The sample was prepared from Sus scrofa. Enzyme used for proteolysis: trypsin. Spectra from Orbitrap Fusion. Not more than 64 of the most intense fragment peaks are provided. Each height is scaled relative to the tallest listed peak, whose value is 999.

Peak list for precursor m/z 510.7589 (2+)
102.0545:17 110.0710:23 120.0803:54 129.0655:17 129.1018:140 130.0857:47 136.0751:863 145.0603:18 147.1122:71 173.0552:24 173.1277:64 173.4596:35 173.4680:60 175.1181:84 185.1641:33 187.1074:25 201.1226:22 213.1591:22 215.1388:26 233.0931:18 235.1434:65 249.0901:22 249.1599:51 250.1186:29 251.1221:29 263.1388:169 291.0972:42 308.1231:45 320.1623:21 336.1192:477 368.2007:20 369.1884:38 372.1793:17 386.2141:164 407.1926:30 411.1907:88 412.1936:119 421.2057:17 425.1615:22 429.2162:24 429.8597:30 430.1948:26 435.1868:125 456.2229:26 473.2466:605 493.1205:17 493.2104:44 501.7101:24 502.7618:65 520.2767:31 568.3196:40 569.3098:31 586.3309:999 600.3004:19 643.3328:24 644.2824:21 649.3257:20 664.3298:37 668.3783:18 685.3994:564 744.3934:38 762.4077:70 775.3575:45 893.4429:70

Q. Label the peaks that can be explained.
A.
* 586.3309 = y5
* 136.0751 = Y immonium
* 473.2466 = y4
* 685.3994 = y6
* 336.1192 = b3
* 263.1388 = int YV
* 386.2141 = y3
* 435.1868 = b4
* 175.1181 = y1
* 235.1434 = int YV-28
* 173.1277 = int LS-28
* 308.1231 = a3
* 568.3196 = y5-18
* 369.1884 = y3-17
* 185.1641 = int VL-28
* 569.3098 = y5-17
* 407.1926 = a4
* 456.2229 = y4-17
* 173.0552 = b2
* 213.1591 = int VL
* 201.1226 = int LS
* 320.1623 = int GYV
* 368.2007 = y3-18
* 145.0603 = a2
* 668.3783 = y6-17

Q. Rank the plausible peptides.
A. DGYVLSPNR (99%)